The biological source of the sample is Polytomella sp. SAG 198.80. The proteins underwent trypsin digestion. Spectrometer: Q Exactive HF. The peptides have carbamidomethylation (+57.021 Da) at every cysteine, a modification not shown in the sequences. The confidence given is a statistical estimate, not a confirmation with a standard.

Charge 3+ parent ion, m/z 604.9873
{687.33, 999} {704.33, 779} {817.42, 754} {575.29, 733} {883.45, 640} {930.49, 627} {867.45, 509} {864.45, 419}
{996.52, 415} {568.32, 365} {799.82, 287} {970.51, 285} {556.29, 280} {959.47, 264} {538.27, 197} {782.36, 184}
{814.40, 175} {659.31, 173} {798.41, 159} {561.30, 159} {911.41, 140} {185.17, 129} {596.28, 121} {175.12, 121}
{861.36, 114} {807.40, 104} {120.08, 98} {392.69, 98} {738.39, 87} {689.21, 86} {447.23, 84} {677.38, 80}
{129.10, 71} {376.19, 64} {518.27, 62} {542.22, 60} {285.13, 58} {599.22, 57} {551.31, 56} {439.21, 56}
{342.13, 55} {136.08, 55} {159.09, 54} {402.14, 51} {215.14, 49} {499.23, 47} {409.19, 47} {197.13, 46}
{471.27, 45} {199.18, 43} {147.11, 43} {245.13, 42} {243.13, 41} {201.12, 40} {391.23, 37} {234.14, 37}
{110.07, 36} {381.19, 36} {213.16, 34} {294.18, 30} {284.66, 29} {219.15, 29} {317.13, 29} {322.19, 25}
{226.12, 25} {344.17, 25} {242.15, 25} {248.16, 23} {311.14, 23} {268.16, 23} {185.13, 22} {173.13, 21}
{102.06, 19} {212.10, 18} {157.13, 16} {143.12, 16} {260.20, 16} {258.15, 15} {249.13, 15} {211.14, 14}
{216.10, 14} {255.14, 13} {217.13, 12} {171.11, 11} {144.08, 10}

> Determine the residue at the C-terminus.
Arginine (R).

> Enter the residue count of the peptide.
17 residues.

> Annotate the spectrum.
175.12 [y_1 +R] | 376.19 [y_3 +NS] | 447.23 [y_4 +A] | 518.27 [y_5 +A] | 575.29 [y_6 +G] | 704.33 [y_7 +E] | 817.42 [y_8 +L] | 930.49 [y_9 +L] | 285.13 [b_2 +HF] | 556.29 [b_5 +ATV] | 687.33 [b_6 +M] | 344.17 [b_6^2] | 392.69 [b_7^2 +P] | 883.45 [b_8 +V] | 996.52 [b_9 +L] | 245.13 [y_2-NH3] | 439.21 [b_4-H2O] | 538.27 [b_5-H2O] | 173.13 [internal TV-CO] | 185.17 [internal VL-CO] | 197.13 [internal PV] | 201.12 [internal TV] | 213.16 [internal VL] | 215.14 [internal LE-CO] | 243.13 [internal LE] | 102.06 [imm E] | 110.07 [imm H] | 120.08 [imm F]

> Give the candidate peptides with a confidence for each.
HFATVMPVLLEGAANSR (0.99)

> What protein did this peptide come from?
TOG domain-containing protein (PPAR00522_LOCUS16125, A0A7S0VCH6, Polytomella parva), residues 928 to 944.

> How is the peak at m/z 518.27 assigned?
What appears at m/z 518.27 is y_5, namely the last 5 residues (AANSR), charge 1+.

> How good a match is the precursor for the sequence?
Compared with the calculated m/z (604.9857), the error amounts to +2.7 ppm.

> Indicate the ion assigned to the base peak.
The annotation at m/z 687.33 is b_6, which stands for the first 6 residues (HFATVM), charge 1+.